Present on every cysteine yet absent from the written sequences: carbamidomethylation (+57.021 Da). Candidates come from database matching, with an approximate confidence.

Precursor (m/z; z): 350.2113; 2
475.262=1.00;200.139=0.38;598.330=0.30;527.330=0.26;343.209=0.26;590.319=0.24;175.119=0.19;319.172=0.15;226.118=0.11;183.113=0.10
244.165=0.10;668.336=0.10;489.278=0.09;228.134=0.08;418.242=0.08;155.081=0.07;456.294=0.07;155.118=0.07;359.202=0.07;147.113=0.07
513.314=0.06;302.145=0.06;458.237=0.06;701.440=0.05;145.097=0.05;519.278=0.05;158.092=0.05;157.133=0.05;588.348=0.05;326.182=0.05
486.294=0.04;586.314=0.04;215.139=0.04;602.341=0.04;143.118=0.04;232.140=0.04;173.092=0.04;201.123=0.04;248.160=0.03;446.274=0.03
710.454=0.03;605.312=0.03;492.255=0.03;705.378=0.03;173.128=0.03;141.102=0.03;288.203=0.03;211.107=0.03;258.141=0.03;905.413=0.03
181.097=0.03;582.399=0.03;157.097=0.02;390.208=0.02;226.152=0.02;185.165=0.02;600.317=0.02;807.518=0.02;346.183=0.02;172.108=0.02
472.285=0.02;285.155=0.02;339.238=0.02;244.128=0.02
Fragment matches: 175.12: y1 +R, 343.21: y3 +PA, 456.29: y4 +L, 527.33: y5 +A, 173.09: b2 +AT, 244.13: b3 +A, 158.09: y1-NH3, 326.18: y3-NH3, 155.08: b2-H2O, 226.12: b3-H2O, 145.10: a2
Top candidate: ATALPAR, strong, 95%
Mods: none
Error: +0.7 ppm
Explained intensity: 22%
Cleavages seen: 4 of 6
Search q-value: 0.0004
Source protein: Pre-mRNA-splicing factor SYF1 (XAB2, Q9HCS7)
Residues: 459-465
Organism: Homo sapiens
Observed mass: 698.408 Da
Order not fixed by the main ion series: A1-T2, P5-A6

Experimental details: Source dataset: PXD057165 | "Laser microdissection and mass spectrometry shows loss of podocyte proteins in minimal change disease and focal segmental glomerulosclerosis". Organism: Homo sapiens. FFPE kidney sections on PEN slides, deparaffinized; glomeruli laser-microdissected; proteins extracted by heating at 98°C in Tris/zwittergent, reduced with TCEP, alkylated with iodoacetamide, digested with trypsin/LysC; label-free LC-MS/MS on Q Exactive. Experimental condition: material: kidney glomeruli (laser-microdissected, FFPE biopsy); clinical group: membranous nephropathy. Proteins were subjected to digestion with trypsin. Mass spectrometer used: Q Exactive.